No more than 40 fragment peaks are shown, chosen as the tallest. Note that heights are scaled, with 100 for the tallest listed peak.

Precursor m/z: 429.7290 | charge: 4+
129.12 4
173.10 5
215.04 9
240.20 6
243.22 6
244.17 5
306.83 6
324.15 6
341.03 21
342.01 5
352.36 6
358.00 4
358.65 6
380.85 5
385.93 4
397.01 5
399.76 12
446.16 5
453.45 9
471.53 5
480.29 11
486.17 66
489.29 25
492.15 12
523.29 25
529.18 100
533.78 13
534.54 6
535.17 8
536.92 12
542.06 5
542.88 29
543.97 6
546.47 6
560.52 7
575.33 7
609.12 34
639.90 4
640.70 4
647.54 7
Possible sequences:
  LEEKPTISDKEAMPK, very high
PTMs: none
Formula: C74H126N18O26S
Monoisotopic mass: 1714.8811 Da
Error: +3.3 ppm
Intensity explained: 39%
Cleavages seen: 7 of 14
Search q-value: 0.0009
Protein: Microtubule-associated protein (MAP2, F1MEW3)
Protein positions: 609-623
Taxon: Bos taurus
Observed mass: 1714.887 Da
Order not fixed by the main ion series: E3-K4, T6-I7, S8-K10, A12-K15
Explained peaks: y1-H2O (129.12), a2 (215.04), b2 (243.22), y4 (446.16), y8²⁺ (453.45), y13³⁺ (492.15), y14-H2O³⁺ (529.18), y14³⁺ (535.17), y10²⁺ (560.52), y5 (575.33), y11²⁺ (609.12)

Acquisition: The biological material was derived from Bos taurus. Protease: trypsin. Spectra were recorded on LTQ Orbitrap using CID fragmentation. Fragments were measured at unit resolution, so match them within 0.5 m/z.